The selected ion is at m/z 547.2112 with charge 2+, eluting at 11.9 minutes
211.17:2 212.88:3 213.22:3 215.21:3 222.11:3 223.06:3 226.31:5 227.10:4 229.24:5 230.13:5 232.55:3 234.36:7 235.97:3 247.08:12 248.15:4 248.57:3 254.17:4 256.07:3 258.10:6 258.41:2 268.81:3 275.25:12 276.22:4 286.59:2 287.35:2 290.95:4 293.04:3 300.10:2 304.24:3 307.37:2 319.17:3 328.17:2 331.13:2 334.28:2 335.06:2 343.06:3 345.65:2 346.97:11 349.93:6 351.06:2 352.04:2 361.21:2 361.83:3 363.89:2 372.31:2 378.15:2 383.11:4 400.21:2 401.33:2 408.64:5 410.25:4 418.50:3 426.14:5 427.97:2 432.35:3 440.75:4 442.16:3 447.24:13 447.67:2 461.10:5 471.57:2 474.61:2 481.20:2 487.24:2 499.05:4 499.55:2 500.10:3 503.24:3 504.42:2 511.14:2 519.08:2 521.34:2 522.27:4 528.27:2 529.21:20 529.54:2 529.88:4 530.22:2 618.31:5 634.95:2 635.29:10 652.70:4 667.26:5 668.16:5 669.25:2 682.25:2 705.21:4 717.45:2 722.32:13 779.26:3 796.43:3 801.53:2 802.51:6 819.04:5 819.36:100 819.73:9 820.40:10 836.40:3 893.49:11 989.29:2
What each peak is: 304.24 y2, 361.21 y3, 521.34 y4, 635.29 y5, 722.32 y6, 819.36 y7, 275.25 b2, 372.31 b3, 503.24 y4-H2O, 258.10 b2-NH3, 442.16 b4-NH3, 247.08 a2
Best match: NC(cam)PSNC(cam)GER
ID confidence: 99%
Molecular formula: C39H64N16O17S2
Error: +0.2 ppm
Backbone bonds with an ion: 6 of 8
From protein: Ubiquitin carboxyl-terminal hydrolase 54 (USP54, Q70EL1)
Residues: 224-232
Neutral mass: 1092.408 Da

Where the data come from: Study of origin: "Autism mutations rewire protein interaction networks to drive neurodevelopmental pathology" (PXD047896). The sample was taken from Homo sapiens. Peptides were produced with trypsin as the protease. For these spectra the fragmentation method was HCD. The fragment scans are low resolution (about ±0.5 m/z).